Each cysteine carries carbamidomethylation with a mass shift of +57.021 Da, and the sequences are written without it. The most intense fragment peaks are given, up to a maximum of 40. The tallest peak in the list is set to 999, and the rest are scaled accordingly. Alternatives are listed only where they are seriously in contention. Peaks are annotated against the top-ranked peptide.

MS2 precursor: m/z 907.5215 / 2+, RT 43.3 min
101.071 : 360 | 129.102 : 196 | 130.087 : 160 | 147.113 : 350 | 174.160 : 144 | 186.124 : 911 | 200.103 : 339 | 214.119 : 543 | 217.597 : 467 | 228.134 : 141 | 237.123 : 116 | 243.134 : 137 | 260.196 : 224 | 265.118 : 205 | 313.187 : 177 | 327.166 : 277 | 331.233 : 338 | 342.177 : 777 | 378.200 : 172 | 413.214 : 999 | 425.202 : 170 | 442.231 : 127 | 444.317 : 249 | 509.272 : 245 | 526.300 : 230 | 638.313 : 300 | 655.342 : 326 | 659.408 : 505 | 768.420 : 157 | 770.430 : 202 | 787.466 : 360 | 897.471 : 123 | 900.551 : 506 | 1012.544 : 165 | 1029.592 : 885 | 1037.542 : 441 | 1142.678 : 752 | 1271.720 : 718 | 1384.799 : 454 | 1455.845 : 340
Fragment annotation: 147.113: y1 +K, 260.196: y2 +L, 331.233: y3 +A, 444.317: y4 +L, 659.408: y6 +SQ, 787.466: y7 +Q, 900.551: y8 +L, 1029.592: y9 +E, 1142.678: y10 +I, 1271.720: y11 +E, 1384.799: y12 +L, 129.102: y1-18, 130.087: y1-17, 768.420: b7-17, 228.134: internal VQ, 243.134: internal LE, 313.187: internal QLA, 101.071: immonium Q
Leading candidate: TVQTLEIELQSQLALK
Confidence: 99%
Lower-ranked matches: -
Mods: none
Intensity explained: 47%
Bond coverage: 11 of 15
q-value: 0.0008
Protein match: Keratin, type I cytoskeletal 24 (Krt24, A1L317)
Position in protein: 366-381
Organism: Mus musculus

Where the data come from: Organism(s): Mus musculus. Sample conditions: material: liver nuclei (MNase-digested chromatin extract); genotype: FLAG-HA-H3.3A heterozygous; treatment: native anti-HA pull-down (bait FLAG-HA-H3.3A nucleosomes); time: CT20; setting: constant darkness after 12 h light-dark entrainment. The digest was prepared with trypsin. The measurements were made on Q Exactive HF.